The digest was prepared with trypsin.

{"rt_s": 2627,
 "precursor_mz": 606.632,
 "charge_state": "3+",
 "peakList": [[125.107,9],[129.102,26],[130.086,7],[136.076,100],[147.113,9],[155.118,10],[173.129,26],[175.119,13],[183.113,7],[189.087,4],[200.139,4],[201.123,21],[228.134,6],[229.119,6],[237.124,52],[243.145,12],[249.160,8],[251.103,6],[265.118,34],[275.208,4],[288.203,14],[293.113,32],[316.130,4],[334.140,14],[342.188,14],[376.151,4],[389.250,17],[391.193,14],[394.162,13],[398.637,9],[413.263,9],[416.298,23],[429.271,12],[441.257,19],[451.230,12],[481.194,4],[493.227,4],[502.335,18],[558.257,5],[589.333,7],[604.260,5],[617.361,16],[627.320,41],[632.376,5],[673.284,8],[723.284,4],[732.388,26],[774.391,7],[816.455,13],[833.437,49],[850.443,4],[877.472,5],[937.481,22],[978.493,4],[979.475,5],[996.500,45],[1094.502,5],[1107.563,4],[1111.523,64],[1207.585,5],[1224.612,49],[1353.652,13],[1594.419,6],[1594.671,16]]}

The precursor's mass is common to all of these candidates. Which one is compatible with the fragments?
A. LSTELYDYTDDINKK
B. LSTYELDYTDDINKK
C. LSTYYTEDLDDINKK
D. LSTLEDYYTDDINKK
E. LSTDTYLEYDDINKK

Pick B, LSTYELDYTDDINKK.

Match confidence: 0.99
Ion assignments: y1-H2O at 129.102 | y1-NH3 at 130.086 | imm. Y at 136.076 | y1 at 147.113 | a2 at 173.129 | b2-H2O at 183.113 | internal ST at 189.087 | internal IN-CO at 200.139 | b2 at 201.123 | internal IN at 228.134 | internal LD at 229.119 | internal TY-CO at 237.124 | internal NK at 243.145 | internal TY at 265.118 | y2 at 275.208 | internal YE at 293.113 | internal TYE-H2O at 376.151 | y3 at 389.250 | internal TYE at 394.162 | internal STYE at 481.194 | internal LDYT at 493.227 | y4 at 502.335 | y5 at 617.361 | y6 at 732.388 | y7 at 833.437 | y8-H2O at 978.493 | y8-NH3 at 979.475 | y8 at 996.500 | y9-NH3 at 1094.502 | y9 at 1111.523 | y10-NH3 at 1207.585 | y10 at 1224.612 | y11 at 1353.652